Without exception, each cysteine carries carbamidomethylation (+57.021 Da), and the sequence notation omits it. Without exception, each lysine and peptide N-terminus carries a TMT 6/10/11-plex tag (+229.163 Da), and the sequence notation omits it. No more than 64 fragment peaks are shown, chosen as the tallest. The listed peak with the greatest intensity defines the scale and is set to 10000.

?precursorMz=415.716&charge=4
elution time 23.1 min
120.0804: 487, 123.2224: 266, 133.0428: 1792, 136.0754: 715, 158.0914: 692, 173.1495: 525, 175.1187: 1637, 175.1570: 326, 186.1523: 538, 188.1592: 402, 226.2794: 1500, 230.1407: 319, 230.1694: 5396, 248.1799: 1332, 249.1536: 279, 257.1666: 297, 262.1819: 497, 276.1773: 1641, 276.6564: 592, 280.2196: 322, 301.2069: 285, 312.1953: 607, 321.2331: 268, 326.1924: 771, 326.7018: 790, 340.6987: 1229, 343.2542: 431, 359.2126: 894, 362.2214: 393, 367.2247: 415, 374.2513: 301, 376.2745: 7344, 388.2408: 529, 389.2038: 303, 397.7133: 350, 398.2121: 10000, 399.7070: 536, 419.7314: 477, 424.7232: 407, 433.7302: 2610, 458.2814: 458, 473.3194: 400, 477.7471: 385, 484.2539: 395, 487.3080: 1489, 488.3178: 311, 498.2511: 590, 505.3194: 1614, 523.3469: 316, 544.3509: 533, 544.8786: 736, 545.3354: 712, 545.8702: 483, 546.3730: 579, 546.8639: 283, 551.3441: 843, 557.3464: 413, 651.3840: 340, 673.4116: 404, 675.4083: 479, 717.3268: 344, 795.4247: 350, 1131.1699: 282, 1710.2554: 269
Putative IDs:
#1 LAHEDAECEK [high, 99%]
Mods: only the fixed ones | Calculated monoisotopic mass: 1658.8340 Da | From protein: ATP-binding cassette sub-family F member 2 (ABCF2, Q9UG63) | Position in protein: 179-188 | Species: Homo sapiens | Neutral mass: 1658.835 Da | Stretches of unproven order: A2-H3
Peak labels:
133.0428  imm C(cam)
230.1694  tag ion
276.1773  b3^2
340.6987  b4^2
343.2542  b1
376.2745  y1
389.2038  b5-H2O^2
398.2121  b5^2
424.7232  b6-H2O^2
433.7302  b6^2
487.3080  y2-H2O
498.2511  b7^2
505.3194  y2
551.3441  b3

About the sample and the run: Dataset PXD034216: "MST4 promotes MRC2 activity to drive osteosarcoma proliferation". Sample source (organism): Homo sapiens. Recorded for this sample: strain: SaOS-2; material: osteosarcoma cells; tmt mix: MST4 overexpression and empty vector control, three replicates each. Cleaved with trypsin. Peptides were fragmented with HCD and the spectra were recorded on Orbitrap Fusion.